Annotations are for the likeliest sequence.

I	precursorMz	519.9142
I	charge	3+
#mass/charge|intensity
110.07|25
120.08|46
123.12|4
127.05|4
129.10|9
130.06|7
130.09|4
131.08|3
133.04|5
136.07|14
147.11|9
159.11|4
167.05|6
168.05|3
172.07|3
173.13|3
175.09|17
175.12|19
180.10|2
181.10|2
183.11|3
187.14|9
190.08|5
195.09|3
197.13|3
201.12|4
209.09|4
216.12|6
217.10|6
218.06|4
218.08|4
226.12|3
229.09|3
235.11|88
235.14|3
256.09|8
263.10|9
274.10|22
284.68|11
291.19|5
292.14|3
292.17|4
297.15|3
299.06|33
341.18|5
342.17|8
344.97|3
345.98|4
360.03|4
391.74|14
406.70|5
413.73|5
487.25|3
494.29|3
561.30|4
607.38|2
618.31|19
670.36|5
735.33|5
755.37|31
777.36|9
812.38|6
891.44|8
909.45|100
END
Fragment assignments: imm H 110.07, imm F 120.08, y1 175.12, int(GH) 195.09, a2 235.11, int(GDT-H2O) 256.09, b2 263.10, int(GDT) 274.10, int(PGH) 292.14, y8++ 406.70, y4-NH3 487.25, y5 561.30, y6 618.31, y7 755.37, y9-H2O 891.44, y9 909.45
Possible peptides:
1. DFGDTIPGHGGITDR (99%)
Theoretical neutral mass: 1556.7219 Da | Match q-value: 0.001 | Source protein: Phosphatidate cytidylyltransferase (DASC09_050270, A0AAV5QTH9)

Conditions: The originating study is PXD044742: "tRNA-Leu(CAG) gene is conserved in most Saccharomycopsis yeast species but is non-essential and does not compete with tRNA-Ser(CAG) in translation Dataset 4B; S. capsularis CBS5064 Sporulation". organism=Saccharomycopsis capsularis. Experimental condition: strain: CBS 5064; material: cells; treatment: sporulation conditions; medium: YM agar; time: 24 days at 25 °C. The enzyme used for digestion was trypsin. Instrument = Q Exactive. Fragment peaks have been charge-reduced to 1+ wherever their charge could be determined.